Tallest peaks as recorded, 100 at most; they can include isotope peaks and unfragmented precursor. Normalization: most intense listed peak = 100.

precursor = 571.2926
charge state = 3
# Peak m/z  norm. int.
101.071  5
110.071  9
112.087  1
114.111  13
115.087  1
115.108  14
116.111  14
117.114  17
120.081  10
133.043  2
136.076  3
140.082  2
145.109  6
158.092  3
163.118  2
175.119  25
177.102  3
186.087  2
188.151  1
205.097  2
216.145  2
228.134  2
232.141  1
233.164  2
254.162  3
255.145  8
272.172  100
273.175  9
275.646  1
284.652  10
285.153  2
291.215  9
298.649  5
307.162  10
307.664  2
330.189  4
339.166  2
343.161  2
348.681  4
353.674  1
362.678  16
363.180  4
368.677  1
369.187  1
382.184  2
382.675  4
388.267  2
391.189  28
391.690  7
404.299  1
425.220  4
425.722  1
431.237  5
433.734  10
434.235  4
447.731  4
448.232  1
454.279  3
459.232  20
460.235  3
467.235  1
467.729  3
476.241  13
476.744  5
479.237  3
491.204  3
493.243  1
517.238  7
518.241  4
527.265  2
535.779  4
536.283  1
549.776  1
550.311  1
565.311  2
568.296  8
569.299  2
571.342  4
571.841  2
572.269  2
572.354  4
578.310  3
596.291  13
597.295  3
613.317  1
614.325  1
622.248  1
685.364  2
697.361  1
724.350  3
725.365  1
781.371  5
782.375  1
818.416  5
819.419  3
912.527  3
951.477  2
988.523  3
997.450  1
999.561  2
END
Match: (itraq4)-ANEHQGIGFLNDPR [firm, 99%]
Modified residues: an iTRAQ 4-plex tag on the N-terminus | Chemical formula: C71[13C]3H114N23[15N]O23 | Backbone bonds with an ion: 11 of 13 | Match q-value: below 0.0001 | From protein: Regulator of nonsense transcripts 1 (Upf1, Q9EPU0) | Taxon: Mus musculus | Neutral mass: 1710.856 Da | Residues the ladder does not order: L10-D12
Peak annotations: {"272.172": "y2", "391.189": "b6++", "175.119": "y1", "459.232": "b3", "117.114": "reporter ion", "362.678": "b5++", "115.108": "reporter ion", "116.111": "reporter ion", "114.111": "reporter ion", "596.291": "b4", "476.241": "b8++", "120.081": "immonium F", "110.071": "immonium H", "273.175": "y2 13C", "255.145": "y2-NH3", "568.296": "a4", "391.690": "b6++ 13C", "145.109": "whole tag", "818.416": "y7", "431.237": "a3", "298.649": "b4++", "476.744": "b8++ 13C", "101.071": "immonium Q", "781.371": "b6", "382.675": "b6-NH3++", "330.189": "b2", "447.731": "b7++", "363.180": "b5++ 13C", "597.295": "b4 13C", "158.092": "y1-NH3", "467.729": "b8-NH3++", "460.235": "b3 13C", "724.350": "b5", "254.162": "y2-H2O", "819.419": "y7 13C", "177.102": "int GF-CO", "988.523": "y9", "343.161": "int LND", "382.184": "b6-H2O++", "951.477": "b8", "228.134": "int LN", "569.299": "a4 13C", "186.087": "int QG", "216.145": "b1", "205.097": "int GF", "549.776": "b9++", "369.187": "y3-H2O", "448.232": "b7++ 13C", "614.325": "y5", "782.375": "b6 13C", "467.235": "b8-H2O++", "353.674": "b5-H2O++", "188.151": "a1", "112.087": "immonium R-NH3"}

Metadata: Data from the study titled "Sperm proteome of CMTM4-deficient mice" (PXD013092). organism=Mus musculus. Sample details: material: sperm; itraq mix: Cmtm4 knockout and wild type. Proteolysis was carried out with trypsin. Recorded on Q Exactive.